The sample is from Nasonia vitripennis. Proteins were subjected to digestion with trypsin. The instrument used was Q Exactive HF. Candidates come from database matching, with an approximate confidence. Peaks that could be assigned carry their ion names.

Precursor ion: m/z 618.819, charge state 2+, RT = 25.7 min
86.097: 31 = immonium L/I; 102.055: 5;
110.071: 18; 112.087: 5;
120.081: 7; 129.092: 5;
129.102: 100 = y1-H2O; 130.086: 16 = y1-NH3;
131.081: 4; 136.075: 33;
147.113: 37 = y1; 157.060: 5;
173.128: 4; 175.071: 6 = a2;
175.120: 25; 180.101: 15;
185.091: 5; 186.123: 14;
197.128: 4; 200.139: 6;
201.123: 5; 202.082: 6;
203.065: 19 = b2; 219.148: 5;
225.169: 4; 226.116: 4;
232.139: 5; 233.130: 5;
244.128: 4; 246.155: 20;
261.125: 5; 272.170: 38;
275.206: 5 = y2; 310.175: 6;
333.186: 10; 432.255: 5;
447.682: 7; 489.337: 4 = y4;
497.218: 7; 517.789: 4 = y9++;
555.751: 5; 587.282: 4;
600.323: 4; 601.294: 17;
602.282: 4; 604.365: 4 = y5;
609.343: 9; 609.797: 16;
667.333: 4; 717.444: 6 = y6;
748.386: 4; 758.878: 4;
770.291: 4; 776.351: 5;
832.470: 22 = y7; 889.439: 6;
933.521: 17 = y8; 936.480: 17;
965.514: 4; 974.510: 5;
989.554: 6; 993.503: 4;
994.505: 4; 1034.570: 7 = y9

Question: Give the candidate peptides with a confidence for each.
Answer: SDTTDLDTLKK
How sure: confident